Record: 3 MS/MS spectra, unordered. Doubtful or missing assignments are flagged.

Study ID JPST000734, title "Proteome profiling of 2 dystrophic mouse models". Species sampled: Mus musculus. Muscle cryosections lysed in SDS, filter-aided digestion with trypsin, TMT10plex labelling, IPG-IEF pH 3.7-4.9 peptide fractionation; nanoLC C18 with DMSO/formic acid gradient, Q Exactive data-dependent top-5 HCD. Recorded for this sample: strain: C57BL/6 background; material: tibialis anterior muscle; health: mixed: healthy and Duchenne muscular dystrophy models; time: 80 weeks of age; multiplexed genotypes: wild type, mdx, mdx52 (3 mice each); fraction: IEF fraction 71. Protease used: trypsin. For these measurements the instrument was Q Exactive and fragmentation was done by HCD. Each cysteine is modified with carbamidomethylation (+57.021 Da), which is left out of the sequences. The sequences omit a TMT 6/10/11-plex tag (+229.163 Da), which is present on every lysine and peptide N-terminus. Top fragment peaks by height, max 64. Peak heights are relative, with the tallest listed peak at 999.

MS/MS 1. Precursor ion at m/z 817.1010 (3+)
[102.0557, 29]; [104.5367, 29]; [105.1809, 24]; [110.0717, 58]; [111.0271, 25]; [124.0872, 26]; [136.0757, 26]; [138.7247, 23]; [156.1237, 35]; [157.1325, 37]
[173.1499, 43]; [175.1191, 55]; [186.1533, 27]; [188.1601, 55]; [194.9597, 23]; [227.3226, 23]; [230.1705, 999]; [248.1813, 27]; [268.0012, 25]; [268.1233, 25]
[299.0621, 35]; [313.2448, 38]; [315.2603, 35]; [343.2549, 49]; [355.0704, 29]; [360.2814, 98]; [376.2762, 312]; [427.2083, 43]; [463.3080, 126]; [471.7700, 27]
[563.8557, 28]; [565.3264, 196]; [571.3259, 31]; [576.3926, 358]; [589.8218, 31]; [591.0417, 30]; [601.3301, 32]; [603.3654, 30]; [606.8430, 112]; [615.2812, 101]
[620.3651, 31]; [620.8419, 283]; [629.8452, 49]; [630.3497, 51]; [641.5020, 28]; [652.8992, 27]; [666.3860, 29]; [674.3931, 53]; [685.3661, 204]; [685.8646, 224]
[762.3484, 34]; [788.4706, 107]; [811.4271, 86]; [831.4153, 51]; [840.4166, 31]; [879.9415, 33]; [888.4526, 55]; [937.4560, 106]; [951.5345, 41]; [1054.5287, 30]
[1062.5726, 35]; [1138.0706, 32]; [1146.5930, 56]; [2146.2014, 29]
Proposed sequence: LNYKPQEEYPDLSK plus a calcium ion in place of two protons (+37.947 Da), site not determined 90%
Taxon: Mus musculus; Neutral mass: 2448.281 Da
Assigned peaks:
376.2762: y1
463.3080: y2
576.3926: y3
788.4706: y5
951.5345: y6
343.2549: b1
620.3651: b3
685.3661: b7++
831.4153: b9++
879.9415: b10++
937.4560: b11++
674.3931: y4-NH3
1062.5726: y7-H2O
615.2812: y8-H2O++
315.2603: a1
811.4271: parent-NH3+++
102.0557: immonium E
136.0757: immonium Y
230.1705: tag ion
685.8646: b7++ isotope

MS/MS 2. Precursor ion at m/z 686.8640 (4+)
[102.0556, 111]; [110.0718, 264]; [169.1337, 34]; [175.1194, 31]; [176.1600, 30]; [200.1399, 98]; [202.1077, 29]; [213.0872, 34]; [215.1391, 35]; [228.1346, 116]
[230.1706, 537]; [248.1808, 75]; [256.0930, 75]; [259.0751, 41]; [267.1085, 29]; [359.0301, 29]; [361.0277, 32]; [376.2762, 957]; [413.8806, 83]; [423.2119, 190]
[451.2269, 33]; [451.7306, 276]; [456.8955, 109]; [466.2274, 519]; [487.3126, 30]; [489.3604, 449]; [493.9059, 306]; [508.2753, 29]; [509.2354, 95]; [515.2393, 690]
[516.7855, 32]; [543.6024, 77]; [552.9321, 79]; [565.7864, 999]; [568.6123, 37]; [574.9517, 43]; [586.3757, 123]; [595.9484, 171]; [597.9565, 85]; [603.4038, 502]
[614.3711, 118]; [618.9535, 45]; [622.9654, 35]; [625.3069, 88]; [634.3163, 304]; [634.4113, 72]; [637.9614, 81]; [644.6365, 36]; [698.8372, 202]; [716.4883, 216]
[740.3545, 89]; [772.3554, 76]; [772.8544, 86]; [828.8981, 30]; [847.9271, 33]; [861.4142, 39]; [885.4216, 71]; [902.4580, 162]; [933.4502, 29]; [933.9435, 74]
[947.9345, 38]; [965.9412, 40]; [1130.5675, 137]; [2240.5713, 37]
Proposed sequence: TREGNDLDHEM[Oxidation]IESGVINLK 75%
Neutral mass: 2743.427 Da
Assigned peaks:
376.2762: y1
489.3604: y2
603.4038: y3
716.4883: y4
902.4580: b6
451.7306: b6++
508.2753: b7++
1130.5675: b8
565.7864: b8++
634.3163: b9++
423.2119: b9+++
698.8372: b10++
466.2274: b10+++
772.3554: b11++
515.2393: b11+++
828.8981: b12++
552.9321: b12+++
595.9484: b13+++
586.3757: y3-NH3
885.4216: b6-NH3
625.3069: b9-H2O++
200.1399: IN-CO internal
228.1346: IN internal
267.1085: HE internal
102.0556: immonium E
110.0718: immonium H
230.1706: tag ion
772.8544: b11++ isotope

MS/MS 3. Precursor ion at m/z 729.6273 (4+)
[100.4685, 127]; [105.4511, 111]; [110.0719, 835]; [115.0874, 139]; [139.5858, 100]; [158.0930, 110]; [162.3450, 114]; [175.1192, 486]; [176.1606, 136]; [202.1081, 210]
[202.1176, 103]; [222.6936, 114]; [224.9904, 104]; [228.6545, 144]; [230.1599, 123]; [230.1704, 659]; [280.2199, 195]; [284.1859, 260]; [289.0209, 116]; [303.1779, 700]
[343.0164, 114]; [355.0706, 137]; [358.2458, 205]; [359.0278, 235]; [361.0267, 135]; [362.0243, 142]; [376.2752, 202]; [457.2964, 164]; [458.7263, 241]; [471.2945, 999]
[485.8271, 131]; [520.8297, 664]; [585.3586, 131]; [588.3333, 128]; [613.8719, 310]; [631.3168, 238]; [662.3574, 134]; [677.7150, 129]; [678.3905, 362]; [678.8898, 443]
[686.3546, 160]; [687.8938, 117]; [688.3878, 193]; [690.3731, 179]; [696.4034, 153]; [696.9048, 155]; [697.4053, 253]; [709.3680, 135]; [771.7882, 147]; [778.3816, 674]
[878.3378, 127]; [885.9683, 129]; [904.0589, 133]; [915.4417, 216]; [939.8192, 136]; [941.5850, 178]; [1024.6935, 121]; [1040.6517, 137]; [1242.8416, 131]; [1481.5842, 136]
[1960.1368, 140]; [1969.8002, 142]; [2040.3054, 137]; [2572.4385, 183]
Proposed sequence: KQPEVWESRDASQ[Deamidated]HFQAEQR 75% / KQPEVWESRDASQHFQAEQR as its M+1 isotope 15%
Neutral mass: 2914.480 Da
Assigned peaks (top candidate):
175.1192: y1
303.1779: y2
631.3168: y5
778.3816: y6
915.4417: y7
358.2458: b2++
941.5850: b4
471.2945: b4++
1040.6517: b5
520.8297: b5++
613.8719: b6++
678.3905: b7++
158.0930: y1-NH3
110.0719: immonium H
230.1704: tag ion
678.8898: b7++ isotope